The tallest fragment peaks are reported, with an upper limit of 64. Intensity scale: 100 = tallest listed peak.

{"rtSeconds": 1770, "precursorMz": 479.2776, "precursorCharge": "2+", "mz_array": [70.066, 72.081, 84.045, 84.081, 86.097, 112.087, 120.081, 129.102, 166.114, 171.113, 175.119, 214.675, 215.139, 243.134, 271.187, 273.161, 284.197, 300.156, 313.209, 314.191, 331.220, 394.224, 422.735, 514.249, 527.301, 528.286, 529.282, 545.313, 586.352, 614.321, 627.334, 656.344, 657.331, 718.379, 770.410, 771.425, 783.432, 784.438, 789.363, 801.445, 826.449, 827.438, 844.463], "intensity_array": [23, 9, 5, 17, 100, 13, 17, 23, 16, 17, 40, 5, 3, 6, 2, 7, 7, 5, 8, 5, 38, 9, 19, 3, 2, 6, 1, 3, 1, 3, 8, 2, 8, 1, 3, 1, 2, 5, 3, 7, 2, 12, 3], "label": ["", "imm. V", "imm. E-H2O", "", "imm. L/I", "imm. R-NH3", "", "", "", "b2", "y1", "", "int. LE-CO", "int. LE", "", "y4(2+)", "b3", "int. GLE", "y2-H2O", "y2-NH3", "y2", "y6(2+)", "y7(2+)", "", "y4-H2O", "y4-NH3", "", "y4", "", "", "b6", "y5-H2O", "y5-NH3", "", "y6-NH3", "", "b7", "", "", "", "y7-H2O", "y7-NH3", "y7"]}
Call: IGLEVDRR
Est. probability: 0.99
Mods: none | Mass error: +0.3 ppm | Matched intensity: 73% | Cleavages seen: 6 of 7 | Source protein: YTH domain-containing protein 1 (Ythdc1, E9Q5K9) | Position in protein: 155-162 | Measured neutral mass: 956.541 Da

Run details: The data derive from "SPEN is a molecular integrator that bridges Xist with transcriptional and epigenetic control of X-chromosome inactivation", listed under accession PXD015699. Material from Mus musculus was analysed. The study asks how the Xist-binding protein SPEN mediates gene silencing during X-chromosome loss of activity in mouse embryos and embryonic stem cells. Proteomics after GFP-trap pull-down from nuclear extracts was used to identify protein partners of SPEN's SPOC domain. Conditions of this sample: material: nuclear extract; extract: GFP-trap immunoprecipitate. Digest: trypsin. Instrument: Q Exactive HF-X (fragmentation by HCD).